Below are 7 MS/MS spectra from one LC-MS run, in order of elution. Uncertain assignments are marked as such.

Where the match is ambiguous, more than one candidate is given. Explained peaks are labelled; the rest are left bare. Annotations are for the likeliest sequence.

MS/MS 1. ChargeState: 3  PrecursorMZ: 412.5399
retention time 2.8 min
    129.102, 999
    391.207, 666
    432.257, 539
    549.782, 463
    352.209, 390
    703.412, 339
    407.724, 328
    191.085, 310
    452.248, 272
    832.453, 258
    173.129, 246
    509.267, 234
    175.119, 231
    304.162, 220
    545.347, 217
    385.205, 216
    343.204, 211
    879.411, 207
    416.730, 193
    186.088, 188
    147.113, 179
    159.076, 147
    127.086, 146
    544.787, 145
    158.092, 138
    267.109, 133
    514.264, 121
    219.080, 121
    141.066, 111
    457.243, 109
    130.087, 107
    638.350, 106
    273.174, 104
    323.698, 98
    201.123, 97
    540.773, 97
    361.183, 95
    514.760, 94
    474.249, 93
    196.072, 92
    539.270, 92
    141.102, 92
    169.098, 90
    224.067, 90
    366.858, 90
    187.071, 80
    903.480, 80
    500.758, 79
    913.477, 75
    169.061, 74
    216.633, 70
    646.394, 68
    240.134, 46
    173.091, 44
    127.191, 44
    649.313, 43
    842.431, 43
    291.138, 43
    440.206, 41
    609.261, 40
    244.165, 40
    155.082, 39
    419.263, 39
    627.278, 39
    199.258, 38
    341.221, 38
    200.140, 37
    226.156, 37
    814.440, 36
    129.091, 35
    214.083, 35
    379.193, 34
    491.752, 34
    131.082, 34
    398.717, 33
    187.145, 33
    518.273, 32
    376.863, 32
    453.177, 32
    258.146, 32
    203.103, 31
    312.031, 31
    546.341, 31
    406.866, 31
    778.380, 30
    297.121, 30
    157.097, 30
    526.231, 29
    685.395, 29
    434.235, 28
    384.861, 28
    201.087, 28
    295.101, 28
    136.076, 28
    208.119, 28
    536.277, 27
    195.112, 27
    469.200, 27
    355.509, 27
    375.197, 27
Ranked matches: no reliable match

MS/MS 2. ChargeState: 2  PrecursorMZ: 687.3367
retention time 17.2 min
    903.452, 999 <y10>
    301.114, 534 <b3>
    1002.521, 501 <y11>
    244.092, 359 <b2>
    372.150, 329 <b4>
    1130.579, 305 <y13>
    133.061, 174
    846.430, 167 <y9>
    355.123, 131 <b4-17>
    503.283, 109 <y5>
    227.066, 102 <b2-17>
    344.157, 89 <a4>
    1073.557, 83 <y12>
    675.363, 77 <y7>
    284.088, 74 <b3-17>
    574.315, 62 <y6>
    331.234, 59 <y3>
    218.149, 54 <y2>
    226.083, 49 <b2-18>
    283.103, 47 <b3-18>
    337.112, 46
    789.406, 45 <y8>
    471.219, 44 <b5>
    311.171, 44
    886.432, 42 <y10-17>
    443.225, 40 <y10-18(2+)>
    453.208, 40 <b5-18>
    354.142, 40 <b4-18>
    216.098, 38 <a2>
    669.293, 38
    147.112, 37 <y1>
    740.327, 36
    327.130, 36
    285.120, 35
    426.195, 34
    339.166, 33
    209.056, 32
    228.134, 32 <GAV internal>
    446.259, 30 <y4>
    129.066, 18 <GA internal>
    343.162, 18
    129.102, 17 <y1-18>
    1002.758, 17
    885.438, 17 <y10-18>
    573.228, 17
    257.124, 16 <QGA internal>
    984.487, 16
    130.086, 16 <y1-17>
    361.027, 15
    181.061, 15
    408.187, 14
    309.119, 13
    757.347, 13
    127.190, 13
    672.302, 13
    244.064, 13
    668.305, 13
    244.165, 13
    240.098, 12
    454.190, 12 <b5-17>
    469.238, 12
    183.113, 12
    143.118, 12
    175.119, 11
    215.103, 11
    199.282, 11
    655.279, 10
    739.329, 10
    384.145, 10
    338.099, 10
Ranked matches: {"DQGAVGGNTAGDLAK": "confident"}
Mass error: +0.4 ppm; Share of listed intensity explained: 85%; Order not fixed by the main ion series: D1-Q2

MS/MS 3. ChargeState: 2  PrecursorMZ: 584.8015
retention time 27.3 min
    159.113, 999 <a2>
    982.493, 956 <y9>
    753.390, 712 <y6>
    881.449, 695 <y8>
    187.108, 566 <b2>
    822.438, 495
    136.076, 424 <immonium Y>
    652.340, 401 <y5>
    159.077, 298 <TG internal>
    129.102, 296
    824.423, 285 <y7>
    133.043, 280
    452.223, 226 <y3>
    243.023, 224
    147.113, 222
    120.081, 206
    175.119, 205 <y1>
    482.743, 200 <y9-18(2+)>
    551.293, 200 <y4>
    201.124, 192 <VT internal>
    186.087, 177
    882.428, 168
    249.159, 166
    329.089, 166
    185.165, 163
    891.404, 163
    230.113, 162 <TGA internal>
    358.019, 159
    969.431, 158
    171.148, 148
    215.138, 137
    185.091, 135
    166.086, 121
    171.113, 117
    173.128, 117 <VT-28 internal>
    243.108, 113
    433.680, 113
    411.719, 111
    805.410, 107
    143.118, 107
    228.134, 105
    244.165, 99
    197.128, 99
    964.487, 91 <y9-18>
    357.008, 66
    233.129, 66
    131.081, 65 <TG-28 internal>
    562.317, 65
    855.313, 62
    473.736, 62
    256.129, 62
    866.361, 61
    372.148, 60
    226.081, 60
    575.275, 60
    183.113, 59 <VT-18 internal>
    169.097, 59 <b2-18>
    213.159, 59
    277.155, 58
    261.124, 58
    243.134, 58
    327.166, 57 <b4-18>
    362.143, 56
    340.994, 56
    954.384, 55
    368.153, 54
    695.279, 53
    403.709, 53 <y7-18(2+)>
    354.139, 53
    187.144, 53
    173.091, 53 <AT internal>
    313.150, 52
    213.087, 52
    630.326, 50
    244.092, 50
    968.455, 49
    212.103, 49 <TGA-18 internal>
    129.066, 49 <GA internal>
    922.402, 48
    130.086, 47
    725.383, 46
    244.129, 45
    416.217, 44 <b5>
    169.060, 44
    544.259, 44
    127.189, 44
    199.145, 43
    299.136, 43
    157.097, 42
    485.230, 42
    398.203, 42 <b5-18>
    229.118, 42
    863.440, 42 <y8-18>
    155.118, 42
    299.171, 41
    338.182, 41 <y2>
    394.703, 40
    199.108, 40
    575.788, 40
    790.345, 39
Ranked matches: {"SVTGATTVNYR": "confident"}
Mass error: +0.0 ppm; Share of listed intensity explained: 52%; Order not fixed by the main ion series: S1-V2

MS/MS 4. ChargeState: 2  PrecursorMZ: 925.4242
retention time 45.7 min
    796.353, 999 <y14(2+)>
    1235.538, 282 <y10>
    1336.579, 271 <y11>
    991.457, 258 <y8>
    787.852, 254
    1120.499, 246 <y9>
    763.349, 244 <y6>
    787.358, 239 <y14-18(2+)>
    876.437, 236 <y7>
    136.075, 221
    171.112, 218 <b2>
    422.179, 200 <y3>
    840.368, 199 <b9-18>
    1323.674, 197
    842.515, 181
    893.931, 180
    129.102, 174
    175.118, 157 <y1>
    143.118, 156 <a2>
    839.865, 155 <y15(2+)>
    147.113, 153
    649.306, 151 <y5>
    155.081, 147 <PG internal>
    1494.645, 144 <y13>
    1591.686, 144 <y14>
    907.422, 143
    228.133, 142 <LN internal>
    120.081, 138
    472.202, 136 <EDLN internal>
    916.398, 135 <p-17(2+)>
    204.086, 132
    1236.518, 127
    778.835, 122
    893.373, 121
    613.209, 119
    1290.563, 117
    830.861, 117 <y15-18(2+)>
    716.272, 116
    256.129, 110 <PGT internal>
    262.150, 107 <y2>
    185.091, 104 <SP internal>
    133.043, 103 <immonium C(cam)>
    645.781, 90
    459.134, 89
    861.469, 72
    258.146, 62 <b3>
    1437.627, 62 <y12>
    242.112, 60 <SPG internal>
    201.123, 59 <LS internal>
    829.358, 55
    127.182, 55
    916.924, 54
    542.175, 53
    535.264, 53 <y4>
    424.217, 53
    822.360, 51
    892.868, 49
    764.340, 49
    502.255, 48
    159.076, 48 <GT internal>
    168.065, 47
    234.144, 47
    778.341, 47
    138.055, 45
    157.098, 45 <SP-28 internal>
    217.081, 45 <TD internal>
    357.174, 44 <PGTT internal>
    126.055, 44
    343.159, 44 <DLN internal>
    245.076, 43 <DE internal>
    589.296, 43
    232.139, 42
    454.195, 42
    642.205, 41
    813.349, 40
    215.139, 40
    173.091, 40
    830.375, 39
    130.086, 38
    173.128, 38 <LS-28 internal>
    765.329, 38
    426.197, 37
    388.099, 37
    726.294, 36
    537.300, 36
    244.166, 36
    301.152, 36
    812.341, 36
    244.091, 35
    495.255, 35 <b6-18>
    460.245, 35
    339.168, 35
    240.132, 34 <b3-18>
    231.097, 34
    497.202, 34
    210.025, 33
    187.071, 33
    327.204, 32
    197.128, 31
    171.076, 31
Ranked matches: {"GLSPGTTDEDLNNLC(cam)SR selected as M+1": "confident"}
Share of listed intensity explained: 58%; Order not fixed by the main ion series: G1-L2

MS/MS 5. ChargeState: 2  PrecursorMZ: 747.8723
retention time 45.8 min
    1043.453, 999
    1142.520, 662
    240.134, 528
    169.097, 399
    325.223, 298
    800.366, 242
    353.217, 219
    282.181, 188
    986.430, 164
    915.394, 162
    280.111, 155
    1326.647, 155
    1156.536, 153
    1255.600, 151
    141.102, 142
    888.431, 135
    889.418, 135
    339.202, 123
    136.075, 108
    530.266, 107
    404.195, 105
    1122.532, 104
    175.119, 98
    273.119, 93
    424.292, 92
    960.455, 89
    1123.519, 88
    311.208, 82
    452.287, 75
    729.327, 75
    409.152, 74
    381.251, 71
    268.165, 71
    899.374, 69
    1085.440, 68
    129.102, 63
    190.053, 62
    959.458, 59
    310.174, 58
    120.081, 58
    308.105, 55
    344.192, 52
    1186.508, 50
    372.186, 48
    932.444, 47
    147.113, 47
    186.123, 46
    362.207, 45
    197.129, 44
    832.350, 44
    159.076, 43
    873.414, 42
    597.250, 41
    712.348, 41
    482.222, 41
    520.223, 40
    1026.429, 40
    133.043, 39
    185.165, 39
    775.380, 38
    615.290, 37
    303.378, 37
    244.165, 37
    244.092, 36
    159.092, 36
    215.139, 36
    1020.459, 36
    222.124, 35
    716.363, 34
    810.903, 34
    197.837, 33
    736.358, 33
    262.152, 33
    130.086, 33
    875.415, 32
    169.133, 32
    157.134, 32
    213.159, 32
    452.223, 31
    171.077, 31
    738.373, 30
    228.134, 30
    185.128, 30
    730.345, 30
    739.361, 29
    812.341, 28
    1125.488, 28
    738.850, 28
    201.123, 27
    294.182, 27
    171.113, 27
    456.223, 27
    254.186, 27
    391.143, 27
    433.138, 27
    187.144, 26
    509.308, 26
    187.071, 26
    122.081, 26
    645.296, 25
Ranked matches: none found

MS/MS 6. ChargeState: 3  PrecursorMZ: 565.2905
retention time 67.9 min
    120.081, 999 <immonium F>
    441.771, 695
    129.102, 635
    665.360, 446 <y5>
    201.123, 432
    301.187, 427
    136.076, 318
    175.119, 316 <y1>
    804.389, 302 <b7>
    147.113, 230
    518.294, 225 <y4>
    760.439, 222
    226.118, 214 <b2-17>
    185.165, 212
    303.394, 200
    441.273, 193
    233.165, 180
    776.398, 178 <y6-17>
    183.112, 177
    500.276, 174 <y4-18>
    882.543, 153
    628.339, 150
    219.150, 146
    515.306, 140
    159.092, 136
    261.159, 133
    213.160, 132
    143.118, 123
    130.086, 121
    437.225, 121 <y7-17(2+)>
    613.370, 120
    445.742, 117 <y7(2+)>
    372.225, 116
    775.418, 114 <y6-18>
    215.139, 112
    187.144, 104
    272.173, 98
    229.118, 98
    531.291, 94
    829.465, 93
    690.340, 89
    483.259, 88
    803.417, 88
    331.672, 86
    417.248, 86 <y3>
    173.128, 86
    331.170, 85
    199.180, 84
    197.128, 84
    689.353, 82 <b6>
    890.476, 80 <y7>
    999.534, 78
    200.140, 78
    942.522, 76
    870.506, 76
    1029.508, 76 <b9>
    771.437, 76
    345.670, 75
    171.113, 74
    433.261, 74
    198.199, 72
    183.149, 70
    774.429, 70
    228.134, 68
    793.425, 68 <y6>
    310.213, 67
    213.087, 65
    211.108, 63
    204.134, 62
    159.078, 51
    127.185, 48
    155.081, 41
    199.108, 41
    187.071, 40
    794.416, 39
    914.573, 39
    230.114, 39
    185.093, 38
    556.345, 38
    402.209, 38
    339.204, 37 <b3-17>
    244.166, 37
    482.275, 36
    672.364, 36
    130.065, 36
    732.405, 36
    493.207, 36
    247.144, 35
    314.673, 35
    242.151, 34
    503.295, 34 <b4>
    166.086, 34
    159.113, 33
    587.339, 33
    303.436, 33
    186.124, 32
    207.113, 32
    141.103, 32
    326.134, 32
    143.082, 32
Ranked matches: {"KNIFGEDPQFTIER": "tentative", "KNLFGEDPQFTIER": "tentative"}
Mass alone cannot separate the I and L versions.

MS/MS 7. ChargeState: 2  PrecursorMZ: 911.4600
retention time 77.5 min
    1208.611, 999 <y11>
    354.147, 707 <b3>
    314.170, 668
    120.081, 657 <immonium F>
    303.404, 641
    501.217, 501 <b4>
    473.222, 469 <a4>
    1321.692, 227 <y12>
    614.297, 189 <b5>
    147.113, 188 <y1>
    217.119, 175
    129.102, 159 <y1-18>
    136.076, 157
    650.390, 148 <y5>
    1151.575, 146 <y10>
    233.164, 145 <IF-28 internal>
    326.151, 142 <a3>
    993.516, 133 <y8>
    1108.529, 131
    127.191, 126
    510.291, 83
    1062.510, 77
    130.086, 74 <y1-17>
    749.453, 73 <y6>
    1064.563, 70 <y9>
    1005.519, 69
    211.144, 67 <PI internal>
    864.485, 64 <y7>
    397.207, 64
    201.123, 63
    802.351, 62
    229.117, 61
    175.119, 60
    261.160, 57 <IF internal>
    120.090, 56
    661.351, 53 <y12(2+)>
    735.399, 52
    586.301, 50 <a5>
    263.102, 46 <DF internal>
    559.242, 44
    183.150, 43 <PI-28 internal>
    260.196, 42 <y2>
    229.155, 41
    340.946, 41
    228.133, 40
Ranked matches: {"C(pyrocam)PIFIGSAEDVKDFLK": "leaning"}

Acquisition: Digestion of the proteins employed trypsin. The experiment used HCD for fragmentation.